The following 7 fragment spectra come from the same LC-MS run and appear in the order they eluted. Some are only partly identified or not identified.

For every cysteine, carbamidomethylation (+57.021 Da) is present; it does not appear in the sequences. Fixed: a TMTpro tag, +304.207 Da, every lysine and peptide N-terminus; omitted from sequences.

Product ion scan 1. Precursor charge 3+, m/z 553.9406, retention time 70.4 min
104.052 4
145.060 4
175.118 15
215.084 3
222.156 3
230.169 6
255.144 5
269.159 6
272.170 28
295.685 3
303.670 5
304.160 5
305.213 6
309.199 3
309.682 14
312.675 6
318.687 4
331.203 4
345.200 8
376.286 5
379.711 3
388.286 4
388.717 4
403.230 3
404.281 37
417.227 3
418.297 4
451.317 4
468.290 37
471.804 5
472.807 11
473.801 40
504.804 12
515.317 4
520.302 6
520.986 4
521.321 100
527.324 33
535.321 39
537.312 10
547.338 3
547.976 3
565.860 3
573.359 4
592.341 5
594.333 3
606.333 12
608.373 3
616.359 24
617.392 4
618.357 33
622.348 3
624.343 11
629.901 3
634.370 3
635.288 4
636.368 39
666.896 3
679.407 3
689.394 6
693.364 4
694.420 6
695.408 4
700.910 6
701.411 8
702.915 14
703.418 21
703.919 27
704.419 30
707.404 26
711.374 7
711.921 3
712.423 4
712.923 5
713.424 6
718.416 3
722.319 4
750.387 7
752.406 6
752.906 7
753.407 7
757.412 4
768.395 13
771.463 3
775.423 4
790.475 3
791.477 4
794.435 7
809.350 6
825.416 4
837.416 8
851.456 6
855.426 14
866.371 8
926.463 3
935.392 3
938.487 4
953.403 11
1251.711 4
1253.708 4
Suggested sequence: VMTASGSSS[Phospho]PVPR (confidence 0.99)
Mods: phosphorylation on S9
Fragment annotation: y1 = 175.118, y2 = 272.170, y4 = 468.290, y5 = 635.288, y6 = 722.319, y7 = 809.350, y8 = 866.371, y9 = 953.403, b1 = 404.281, b2 = 535.321, b3 = 636.368, b4 = 707.404, b5 = 794.435, b6 = 851.456, b7 = 938.487, y2-NH3 = 255.144, y5-H3PO4 = 537.312, y5-H3PO4++ = 269.159, y6-H3PO4 = 624.343, y6-H3PO4++ = 312.675, y7-H3PO4 = 711.374, y8-H3PO4 = 768.395, y9-H3PO4 = 855.426, y9-H2O = 935.392, y10-H3PO4 = 926.463, b3-H2O = 618.357, b4-H2O = 689.394, a1 = 376.286, a3 = 608.373, a4 = 679.407, SG internal = 145.060, imm. M = 104.052, intact tag = 305.213

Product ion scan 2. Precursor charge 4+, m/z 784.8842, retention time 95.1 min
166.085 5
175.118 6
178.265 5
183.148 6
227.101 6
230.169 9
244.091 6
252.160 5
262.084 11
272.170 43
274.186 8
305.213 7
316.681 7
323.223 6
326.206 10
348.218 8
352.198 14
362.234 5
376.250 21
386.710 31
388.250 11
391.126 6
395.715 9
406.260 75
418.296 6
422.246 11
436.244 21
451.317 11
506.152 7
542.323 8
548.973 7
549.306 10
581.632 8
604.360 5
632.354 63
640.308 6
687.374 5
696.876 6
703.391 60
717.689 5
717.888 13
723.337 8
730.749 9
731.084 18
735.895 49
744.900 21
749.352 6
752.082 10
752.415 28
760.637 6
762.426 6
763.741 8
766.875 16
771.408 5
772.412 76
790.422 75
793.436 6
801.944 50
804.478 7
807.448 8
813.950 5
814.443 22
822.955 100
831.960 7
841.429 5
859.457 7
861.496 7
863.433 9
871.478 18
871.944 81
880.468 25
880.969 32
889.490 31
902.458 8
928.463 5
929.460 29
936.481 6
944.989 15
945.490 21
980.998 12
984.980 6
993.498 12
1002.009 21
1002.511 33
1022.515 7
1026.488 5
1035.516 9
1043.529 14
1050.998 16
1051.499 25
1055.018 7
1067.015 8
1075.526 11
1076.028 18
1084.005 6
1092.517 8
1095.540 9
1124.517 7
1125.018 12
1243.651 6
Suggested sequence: TPEASVM[Oxidation]NEDPISNLCRPPLRS[Phospho]PR (confidence 0.95)
Mods: oxidation on M7 and phosphorylation on S22
Fragment annotation: y1 = 175.118, y2 = 272.170, y7 = 902.458, y12++ = 766.875, y14++ = 871.944, y14+++ = 581.632, y15++ = 929.460, y17++ = 1050.998, y18++ = 1124.517, b1 = 406.260, b3 = 632.354, b4 = 703.391, b5 = 790.422, b6 = 889.490, y7-H3PO4 = 804.478, y12-H3PO4++ = 717.888, y14-H3PO4++ = 822.955, y14-NH3++ = 863.433, y15-H3PO4++ = 880.468, y16-H3PO4++ = 944.989, y16-H2O++ = 984.980, y17-H3PO4++ = 1002.009, y18-H3PO4++ = 1075.526, y18-CH4SO++ = 1092.517, b5-H2O = 772.412, b6-H2O = 871.478, a3 = 604.360, a5 = 762.426, a6 = 861.496, PE internal = 227.101, NE internal = 244.091, M[Oxidation]N internal = 262.084, M[Oxidation]NE internal = 391.126, M[Oxidation]NED internal = 506.152, intact tag = 305.213, y15-H3PO4++ isotope = 880.969, y16-H3PO4++ isotope = 945.490, y17-H3PO4++ isotope = 1002.511, y17++ isotope = 1051.499, y18-H3PO4++ isotope = 1076.028, y18++ isotope = 1125.018

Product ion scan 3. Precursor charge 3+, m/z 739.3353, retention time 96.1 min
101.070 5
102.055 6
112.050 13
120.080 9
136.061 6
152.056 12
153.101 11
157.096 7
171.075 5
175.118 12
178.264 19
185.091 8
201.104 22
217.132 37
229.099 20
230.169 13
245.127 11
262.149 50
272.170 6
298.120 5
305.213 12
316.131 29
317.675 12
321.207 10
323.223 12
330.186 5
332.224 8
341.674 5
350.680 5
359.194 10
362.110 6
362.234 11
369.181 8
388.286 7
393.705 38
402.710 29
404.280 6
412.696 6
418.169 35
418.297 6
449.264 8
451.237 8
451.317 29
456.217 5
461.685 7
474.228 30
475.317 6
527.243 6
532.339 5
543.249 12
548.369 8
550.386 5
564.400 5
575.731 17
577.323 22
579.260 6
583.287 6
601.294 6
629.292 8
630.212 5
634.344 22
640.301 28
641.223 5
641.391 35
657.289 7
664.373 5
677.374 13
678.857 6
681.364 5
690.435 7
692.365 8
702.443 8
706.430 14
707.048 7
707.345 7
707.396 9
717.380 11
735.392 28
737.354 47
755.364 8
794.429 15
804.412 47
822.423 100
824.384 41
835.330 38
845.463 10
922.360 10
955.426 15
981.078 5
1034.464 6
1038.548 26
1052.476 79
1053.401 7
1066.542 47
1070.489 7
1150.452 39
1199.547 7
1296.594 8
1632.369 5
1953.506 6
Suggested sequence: GSQGTSPFPMSPPS[Phospho]PDSR (confidence 0.99)
Mods: phosphorylation on S14
Fragment annotation: y1 = 175.118, y2 = 262.149, y4 = 474.228, y5 = 641.223, y7 = 835.330, y7++ = 418.169, y8 = 922.360, y8++ = 461.685, y9 = 1053.401, y10 = 1150.452, y10++ = 575.731, b1 = 362.234, b2 = 449.264, b3 = 577.323, b4 = 634.344, b5 = 735.392, b6 = 822.423, b8 = 1066.542, y4-H2O = 456.217, y5-H3PO4 = 543.249, y6-H3PO4 = 640.301, y7-H3PO4 = 737.354, y7-H3PO4++ = 369.181, y8-H3PO4 = 824.384, y8-H3PO4++ = 412.696, y9-H3PO4 = 955.426, y10-H3PO4 = 1052.476, y11-H3PO4 = 1199.547, y12-H3PO4 = 1296.594, b5-H2O = 717.380, b6-H2O = 804.412, a5 = 707.396, a6 = 794.429, a8 = 1038.548, SP-CO internal = 157.096, SP internal = 185.091, PM-CO internal = 201.104, PF-CO internal = 217.132, PM internal = 229.099, PF internal = 245.127, PMS-H2O internal = 298.120, PMS internal = 316.131, PPS[Phospho] internal = 362.110, imm. Q = 101.070, imm. F = 120.080, intact tag = 305.213

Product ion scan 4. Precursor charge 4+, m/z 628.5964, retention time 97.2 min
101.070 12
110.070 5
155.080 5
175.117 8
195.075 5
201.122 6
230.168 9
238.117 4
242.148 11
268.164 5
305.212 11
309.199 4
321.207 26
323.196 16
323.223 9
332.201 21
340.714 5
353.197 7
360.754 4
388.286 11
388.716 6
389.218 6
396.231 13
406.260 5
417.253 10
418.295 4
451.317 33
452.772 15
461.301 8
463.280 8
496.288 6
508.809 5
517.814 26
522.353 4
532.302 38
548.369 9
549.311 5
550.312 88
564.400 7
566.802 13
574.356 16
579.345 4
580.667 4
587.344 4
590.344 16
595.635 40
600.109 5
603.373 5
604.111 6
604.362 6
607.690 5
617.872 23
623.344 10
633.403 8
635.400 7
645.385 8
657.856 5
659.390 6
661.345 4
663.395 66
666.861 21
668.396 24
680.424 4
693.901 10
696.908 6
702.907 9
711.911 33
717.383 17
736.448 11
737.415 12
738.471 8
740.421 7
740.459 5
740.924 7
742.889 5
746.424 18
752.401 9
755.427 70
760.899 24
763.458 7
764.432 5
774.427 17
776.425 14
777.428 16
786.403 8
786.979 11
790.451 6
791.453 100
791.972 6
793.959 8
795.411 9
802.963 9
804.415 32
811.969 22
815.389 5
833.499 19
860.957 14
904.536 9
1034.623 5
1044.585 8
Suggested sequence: TGSLQLSSTSIGTS[Phospho]SLKR (confidence 0.35) / TGSLQLSSTSIGTSS[Phospho]LKR (confidence 0.35) / TGSLQLSSTSIGT[Phospho]SSLKR (confidence 0.25)
Fragment annotation (first sequence): y1 = 175.117, y3++ = 360.754, y7++ = 566.802, y8++ = 623.344, y9++ = 666.861, y10++ = 717.383, y11++ = 760.899, y12++ = 804.415, y13++ = 860.957, b1 = 406.260, b2 = 463.280, b3 = 550.312, b4 = 663.395, b5 = 791.453, b6 = 904.536, y7-H3PO4 = 1034.623, y7-H3PO4++ = 517.814, y8-H3PO4++ = 574.356, y9-H3PO4++ = 617.872, y9-H2O++ = 657.856, y10-H3PO4++ = 668.396, y11-H3PO4++ = 711.911, y12-H3PO4++ = 755.427, y12-H2O++ = 795.411, y13-H3PO4++ = 811.969, b3-H2O = 532.302, b4-H2O = 645.385, b5-NH3 = 774.427, a4 = 635.400, a5 = 763.458, SL internal = 201.122, LQ internal = 242.148, imm. Q = 101.070, intact tag = 305.212

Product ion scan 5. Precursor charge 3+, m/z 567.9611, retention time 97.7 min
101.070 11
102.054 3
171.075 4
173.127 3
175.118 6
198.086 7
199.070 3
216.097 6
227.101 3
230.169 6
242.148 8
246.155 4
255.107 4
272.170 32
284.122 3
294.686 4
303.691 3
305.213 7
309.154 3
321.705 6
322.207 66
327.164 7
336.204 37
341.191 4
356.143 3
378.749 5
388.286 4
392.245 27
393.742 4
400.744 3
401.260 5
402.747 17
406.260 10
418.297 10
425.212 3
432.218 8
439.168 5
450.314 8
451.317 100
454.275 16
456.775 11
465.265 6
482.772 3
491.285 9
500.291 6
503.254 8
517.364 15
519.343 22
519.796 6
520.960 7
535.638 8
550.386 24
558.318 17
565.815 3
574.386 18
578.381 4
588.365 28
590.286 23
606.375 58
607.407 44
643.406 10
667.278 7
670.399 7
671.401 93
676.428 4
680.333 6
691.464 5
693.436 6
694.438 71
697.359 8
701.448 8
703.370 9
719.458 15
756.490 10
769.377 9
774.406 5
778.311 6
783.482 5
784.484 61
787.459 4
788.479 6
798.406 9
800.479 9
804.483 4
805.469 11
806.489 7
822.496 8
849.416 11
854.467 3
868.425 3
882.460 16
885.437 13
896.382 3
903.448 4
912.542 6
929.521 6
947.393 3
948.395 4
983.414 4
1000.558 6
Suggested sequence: TLSISTQDLS[Phospho]PR (confidence 0.99)
Mods: phosphorylation on S10
Fragment annotation: y1 = 175.118, y2 = 272.170, y3 = 439.168, y5 = 667.278, y7 = 896.382, y8 = 983.414, b1 = 406.260, b2 = 519.343, b3 = 606.375, b4 = 719.458, b5 = 806.489, y3-H3PO4 = 341.191, y4-H3PO4 = 454.275, y6-H3PO4 = 697.359, y6-NH3 = 778.311, y7-H3PO4 = 798.406, y8-H3PO4 = 885.437, b3-H2O = 588.365, b4-H2O = 701.448, b5-H2O = 788.479, a3 = 578.381, a4 = 691.464, imm. Q = 101.070, intact tag = 305.213

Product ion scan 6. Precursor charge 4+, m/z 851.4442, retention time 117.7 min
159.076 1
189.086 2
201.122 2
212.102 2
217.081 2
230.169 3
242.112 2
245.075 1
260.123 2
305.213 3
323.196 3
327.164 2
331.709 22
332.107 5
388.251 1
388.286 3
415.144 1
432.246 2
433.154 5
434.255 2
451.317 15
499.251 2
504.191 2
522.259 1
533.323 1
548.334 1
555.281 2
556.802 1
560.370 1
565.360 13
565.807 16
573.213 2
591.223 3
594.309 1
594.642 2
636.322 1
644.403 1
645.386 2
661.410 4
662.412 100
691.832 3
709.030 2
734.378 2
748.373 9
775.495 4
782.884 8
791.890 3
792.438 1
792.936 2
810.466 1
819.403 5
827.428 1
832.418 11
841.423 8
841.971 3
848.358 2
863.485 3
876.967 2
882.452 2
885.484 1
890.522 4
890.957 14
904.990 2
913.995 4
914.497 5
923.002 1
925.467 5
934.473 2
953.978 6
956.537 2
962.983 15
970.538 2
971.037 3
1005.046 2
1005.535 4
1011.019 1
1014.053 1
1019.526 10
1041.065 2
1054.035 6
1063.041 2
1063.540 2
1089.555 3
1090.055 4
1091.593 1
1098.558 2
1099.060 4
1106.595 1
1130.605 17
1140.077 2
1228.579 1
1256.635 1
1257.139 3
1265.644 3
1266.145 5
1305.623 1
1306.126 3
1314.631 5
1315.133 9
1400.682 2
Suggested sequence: EVSSRPST[Phospho]PGLSVVSGISATSEDIPNK (confidence 0.50) / EVSSRPS[Phospho]TPGLSVVSGISATSEDIPNK (confidence 0.45)
Fragment annotation (first sequence): y1 = 451.317, y2 = 565.360, y3 = 662.412, y3++ = 331.709, y4 = 775.495, y4++ = 388.251, y5 = 890.522, y7 = 1106.595, b1 = 434.255, b2 = 533.323, b5 = 863.485, b5++ = 432.246, b8 = 1228.579, b10++ = 691.832, b11++ = 748.373, b12++ = 791.890, b13++ = 841.423, b14++ = 890.957, b15++ = 934.473, b16++ = 962.983, b17++ = 1019.526, b18++ = 1063.041, b19++ = 1098.558, b23++ = 1314.631, y2-NH3 = 548.334, y3-H2O = 644.403, y3-NH3 = 645.386, y3-NH3++ = 323.196, b8-H3PO4 = 1130.605, b8-H3PO4++ = 565.807, b12-H2O++ = 782.884, b13-H3PO4++ = 792.438, b13-H2O++ = 832.418, b14-H3PO4++ = 841.971, b14-NH3++ = 882.452, b15-H3PO4++ = 885.484, b15-H2O++ = 925.467, b16-H3PO4++ = 913.995, b16-H2O++ = 953.978, b17-H3PO4++ = 970.538, b17-NH3++ = 1011.019, b18-H3PO4++ = 1014.053, b18-H2O++ = 1054.035, b19-NH3++ = 1090.055, b20-H2O++ = 1140.077, b23-H3PO4++ = 1265.644, b23-H2O++ = 1305.623, b23-NH3++ = 1306.126, SA internal = 159.076, TS internal = 189.086, LS internal = 201.122, PN internal = 212.102, SE internal = 217.081, SAT-H2O internal = 242.112, ED internal = 245.075, SAT internal = 260.123, SED internal = 332.107, TSED internal = 433.154, intact tag = 305.213, b13-H3PO4++ isotope = 792.936, b16-H3PO4++ isotope = 914.497, b17-H3PO4++ isotope = 971.037, b18++ isotope = 1063.540, b19++ isotope = 1099.060, b23-H3PO4++ isotope = 1266.145, b23++ isotope = 1315.133

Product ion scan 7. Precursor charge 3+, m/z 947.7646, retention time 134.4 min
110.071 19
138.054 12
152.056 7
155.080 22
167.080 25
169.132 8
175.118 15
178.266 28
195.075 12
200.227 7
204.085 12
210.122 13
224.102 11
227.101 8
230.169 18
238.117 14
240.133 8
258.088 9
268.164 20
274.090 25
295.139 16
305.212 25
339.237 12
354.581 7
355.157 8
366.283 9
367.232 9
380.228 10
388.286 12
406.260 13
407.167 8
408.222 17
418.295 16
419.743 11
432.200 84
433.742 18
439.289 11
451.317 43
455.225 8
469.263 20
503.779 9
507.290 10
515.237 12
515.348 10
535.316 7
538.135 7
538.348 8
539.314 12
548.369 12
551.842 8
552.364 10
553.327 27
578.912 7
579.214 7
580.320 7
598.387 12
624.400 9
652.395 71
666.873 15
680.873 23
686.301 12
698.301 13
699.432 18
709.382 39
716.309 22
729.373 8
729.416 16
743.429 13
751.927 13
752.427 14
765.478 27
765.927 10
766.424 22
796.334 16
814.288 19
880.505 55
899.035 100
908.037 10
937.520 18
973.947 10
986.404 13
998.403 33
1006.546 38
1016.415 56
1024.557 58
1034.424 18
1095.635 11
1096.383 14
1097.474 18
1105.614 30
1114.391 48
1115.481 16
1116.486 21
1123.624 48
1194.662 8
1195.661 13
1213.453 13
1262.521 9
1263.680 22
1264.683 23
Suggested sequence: TFVLDGSVAS[Phospho]PGLVGGADGGST[Phospho]PCR (confidence 0.95)
Mods: phosphorylation on S10 and phosphorylation on T22
Fragment annotation: y1 = 175.118, y3 = 432.200, y7 = 814.288, y11 = 1114.391, y12 = 1213.453, b1 = 406.260, b2 = 553.327, b3 = 652.395, b4 = 765.478, b5 = 880.505, b6 = 937.520, b7 = 1024.557, b8 = 1123.624, b9 = 1194.662, y4-H3PO4 = 515.237, y7-H3PO4 = 716.309, y11-H3PO4 = 1016.415, y11-H2O = 1096.383, y12-H3PO4 = 1115.481, b2-H2O = 535.316, b7-H2O = 1006.546, b8-H2O = 1105.614, b10-H3PO4 = 1263.680, a3 = 624.400, a8 = 1095.635, PGL internal = 268.164, PGLV internal = 367.232, intact tag = 305.212, y12-H3PO4 isotope = 1116.486, b10-H3PO4 isotope = 1264.683

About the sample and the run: The sample: fraction: 1. The protease here was trypsin. Peptides were fragmented with HCD.